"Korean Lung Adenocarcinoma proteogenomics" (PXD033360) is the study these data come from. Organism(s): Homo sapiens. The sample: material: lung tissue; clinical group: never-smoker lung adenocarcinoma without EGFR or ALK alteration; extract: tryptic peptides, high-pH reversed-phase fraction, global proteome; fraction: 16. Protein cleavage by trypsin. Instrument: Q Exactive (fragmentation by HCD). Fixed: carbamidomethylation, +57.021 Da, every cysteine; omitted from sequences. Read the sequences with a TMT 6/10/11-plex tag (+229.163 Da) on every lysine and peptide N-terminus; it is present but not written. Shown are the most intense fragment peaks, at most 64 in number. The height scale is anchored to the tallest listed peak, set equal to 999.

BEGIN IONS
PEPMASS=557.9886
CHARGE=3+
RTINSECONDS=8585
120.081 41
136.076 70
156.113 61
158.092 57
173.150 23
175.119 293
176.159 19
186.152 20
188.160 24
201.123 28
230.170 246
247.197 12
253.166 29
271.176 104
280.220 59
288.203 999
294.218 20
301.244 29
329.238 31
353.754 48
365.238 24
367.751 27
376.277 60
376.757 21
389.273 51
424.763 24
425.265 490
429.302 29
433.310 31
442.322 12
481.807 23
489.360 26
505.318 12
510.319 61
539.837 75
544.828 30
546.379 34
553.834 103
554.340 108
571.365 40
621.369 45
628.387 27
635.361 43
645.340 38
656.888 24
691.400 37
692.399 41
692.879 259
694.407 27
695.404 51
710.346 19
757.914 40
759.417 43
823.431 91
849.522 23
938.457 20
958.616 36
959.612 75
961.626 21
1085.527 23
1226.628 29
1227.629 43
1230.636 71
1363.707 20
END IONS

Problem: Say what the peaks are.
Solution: {"y1 +R": 175.119, "y2 +I": 288.203, "y6": 710.346, "y7 +L": 823.431, "y8 +D": 938.457, "y9 +F": 1085.527, "b1^2 +K": 294.218, "b2^2 +F": 367.751, "b3 +D": 849.522, "b3^2": 425.265, "b4^2 +L": 481.807, "b5^2 +G": 510.319, "b6^2 +S": 553.834, "b7^2 +Y": 635.361, "b8^2 +D": 692.879, "y1-17": 158.092, "y2-17": 271.176, "b6-18^2": 544.828, "immonium F": 120.081, "immonium Y": 136.076, "tag ion": 230.170, "b6^2 13C": 554.340}

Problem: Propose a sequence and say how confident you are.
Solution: KFDLGSYDIR
Est. probability: 0.99

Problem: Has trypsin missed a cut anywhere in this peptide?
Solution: Missed cleavage count: 1; located after K1.

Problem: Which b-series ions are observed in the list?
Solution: b1, b2, b3, b4, b5, b6, b7 and b8.

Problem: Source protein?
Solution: Endoplasmic reticulum aminopeptidase 2 (ERAP2, Q6P179), residues 886 to 895.

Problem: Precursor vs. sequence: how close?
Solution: Calculated m/z 557.9872 implies an error of +2.5 ppm.